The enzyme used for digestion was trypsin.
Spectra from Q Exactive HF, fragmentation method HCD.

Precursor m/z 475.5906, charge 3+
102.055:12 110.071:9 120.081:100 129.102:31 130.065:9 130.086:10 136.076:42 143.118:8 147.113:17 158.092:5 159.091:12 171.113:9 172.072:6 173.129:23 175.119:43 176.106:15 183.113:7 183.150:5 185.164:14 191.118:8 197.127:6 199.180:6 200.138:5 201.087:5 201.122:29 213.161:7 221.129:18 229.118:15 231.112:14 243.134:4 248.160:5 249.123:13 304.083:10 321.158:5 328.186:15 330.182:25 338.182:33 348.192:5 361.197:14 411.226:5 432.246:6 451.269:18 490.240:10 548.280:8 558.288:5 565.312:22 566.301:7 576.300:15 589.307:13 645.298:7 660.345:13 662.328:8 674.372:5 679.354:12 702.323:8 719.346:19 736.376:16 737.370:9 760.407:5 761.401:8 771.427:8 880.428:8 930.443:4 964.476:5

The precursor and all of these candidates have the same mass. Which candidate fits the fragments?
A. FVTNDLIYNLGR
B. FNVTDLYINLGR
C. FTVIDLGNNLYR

FTVIDLGNNLYR (C).

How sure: 85%
Alternatives: FTVIDLGNNIYR (15%)
Peaks accounted for (top candidate):
* 120.081 = imm. F
* 136.076 = imm. Y
* 143.118 = int LG-CO
* 158.092 = y(1)-NH3
* 171.113 = int LG
* 172.072 = int GN
* 173.129 = int TV-CO
* 175.119 = y(1)
* 183.113 = int TV-H2O
* 185.164 = int VI-CO
* 201.122 = int TV
* 213.161 = int VI
* 221.129 = a(2)
* 229.118 = int ID
* 231.112 = b(2)-H2O
* 249.123 = b(2)
* 321.158 = y(2)-NH3
* 328.186 = int VID
* 330.182 = b(3)-H2O
* 338.182 = y(2)
* 348.192 = b(3)
* 451.269 = y(3)
* 548.280 = y(4)-NH3
* 558.288 = b(5)-H2O
* 565.312 = y(4)
* 576.300 = b(5)
* 662.328 = y(5)-NH3
* 679.354 = y(5)
* 719.346 = y(6)-NH3
* 736.376 = y(6)
* 964.476 = y(8)